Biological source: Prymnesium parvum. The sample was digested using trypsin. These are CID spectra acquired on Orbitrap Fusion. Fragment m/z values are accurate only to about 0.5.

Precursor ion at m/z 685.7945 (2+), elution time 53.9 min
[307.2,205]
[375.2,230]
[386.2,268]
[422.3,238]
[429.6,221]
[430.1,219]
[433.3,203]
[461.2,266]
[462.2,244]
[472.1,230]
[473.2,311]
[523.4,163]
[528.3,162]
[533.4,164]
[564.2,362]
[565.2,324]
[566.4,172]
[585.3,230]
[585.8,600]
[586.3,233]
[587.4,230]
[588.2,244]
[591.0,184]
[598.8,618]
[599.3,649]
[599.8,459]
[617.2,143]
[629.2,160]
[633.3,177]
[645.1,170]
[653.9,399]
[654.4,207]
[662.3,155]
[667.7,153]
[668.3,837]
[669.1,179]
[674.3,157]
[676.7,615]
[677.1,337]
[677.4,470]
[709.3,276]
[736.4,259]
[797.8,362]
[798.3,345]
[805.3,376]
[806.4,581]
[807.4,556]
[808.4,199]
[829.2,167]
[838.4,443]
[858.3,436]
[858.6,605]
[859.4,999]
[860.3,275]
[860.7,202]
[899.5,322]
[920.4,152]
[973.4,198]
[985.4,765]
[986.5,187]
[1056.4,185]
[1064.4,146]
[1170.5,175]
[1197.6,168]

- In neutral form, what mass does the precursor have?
  Result 1369.574 Da; calc: (m/z − 1.00728) × 2.

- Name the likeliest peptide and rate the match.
  ISNAFEDATDC[Carbamidomethyl]K
Estimated probability: 99%
Other candidates: none in contention

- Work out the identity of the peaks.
  m/z 307.2: y2
m/z 386.2: b4
m/z 422.3: y3
m/z 523.4: y4
m/z 533.4: b5
m/z 585.8: y10²⁺
m/z 629.2: y11²⁺
m/z 662.3: b6
m/z 676.7: p-H2O²⁺
m/z 709.3: y6
m/z 838.4: y7
m/z 985.4: y8
m/z 986.5: y8 13C
m/z 1056.4: y9
m/z 1064.4: b10
m/z 1170.5: y10